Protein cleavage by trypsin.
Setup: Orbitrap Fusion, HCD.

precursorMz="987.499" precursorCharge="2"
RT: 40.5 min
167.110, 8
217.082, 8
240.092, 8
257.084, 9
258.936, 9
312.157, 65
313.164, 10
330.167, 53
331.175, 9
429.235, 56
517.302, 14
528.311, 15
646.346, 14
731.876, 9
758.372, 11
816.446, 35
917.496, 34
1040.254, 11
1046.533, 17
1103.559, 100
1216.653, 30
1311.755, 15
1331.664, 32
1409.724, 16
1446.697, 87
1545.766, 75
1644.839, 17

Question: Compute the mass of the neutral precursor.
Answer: Neutral mass: 1972.983 Da; formula: (m/z − 1.00728) × 2.

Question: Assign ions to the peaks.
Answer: 217.082 b_2 | 312.157 b_3-H2O | 330.167 b_3 | 429.235 b_4 | 517.302 y_5 | 528.311 b_5 | 646.346 y_6 | 816.446 y_8 | 917.496 y_9 | 1046.533 y_10 | 1103.559 y_11 | 1216.653 y_12 | 1331.664 y_13 | 1446.697 y_14 | 1545.766 y_15 | 1644.839 y_16

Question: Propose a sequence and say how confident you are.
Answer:
1. DTIVVDDLGETGLEDAIAK	confident

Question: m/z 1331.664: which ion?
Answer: Ion y_13 is the peak at m/z 1331.664: the last 13 residues (DLGETGLEDAIAK), charge 1+.

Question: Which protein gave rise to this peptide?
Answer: 30S ribosomal protein S1 (rpsA, A0A0D8FSJ1), residues 17 to 35.

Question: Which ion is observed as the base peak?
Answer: mz=1103.559; ion=y_11; description=the last 11 residues (GETGLEDAIAK), charge 1+

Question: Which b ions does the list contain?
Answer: b2, b3, b4 and b5.